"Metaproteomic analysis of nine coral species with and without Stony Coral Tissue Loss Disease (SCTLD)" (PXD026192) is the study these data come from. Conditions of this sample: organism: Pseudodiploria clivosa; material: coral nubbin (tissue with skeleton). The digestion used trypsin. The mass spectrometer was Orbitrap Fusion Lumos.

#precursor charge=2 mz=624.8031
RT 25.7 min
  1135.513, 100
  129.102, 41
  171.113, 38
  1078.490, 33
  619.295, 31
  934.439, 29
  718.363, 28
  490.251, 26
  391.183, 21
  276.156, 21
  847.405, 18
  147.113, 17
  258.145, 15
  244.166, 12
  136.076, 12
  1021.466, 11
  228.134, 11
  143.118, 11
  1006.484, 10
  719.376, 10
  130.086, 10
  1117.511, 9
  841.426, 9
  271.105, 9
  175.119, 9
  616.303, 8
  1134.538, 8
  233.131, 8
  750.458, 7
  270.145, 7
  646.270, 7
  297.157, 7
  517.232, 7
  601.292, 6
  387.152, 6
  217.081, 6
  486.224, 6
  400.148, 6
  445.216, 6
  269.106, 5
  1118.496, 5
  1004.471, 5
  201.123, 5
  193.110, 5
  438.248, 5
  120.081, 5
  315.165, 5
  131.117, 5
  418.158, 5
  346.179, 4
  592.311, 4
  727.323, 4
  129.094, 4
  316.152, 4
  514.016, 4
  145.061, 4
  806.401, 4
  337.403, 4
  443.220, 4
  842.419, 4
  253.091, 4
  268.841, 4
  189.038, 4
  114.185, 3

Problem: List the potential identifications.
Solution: IGGSSEVEVN(+0.98)EK
Chance of being right: 99%

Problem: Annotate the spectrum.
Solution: 147.11 = y1 | 276.16 = y2 | 391.18 = y3 | 490.25 = y4 | 619.30 = y5 | 718.36 = y6 | 847.41 = y7 | 934.44 = y8 | 1021.47 = y9 | 1078.49 = y10 | 1135.51 = y11 | 171.11 = b2 | 228.13 = b3 | 315.17 = b4 | 129.10 = y1-H2O | 130.09 = y1-NH3 | 258.15 = y2-H2O | 1117.51 = y11-H2O | 297.16 = b4-H2O | 143.12 = a2 | 145.06 = int(GS) | 217.08 = int(SE) | 316.15 = int(SEV)

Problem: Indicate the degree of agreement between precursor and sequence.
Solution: Against the calculated m/z of 624.8013, the error is +2.8 ppm.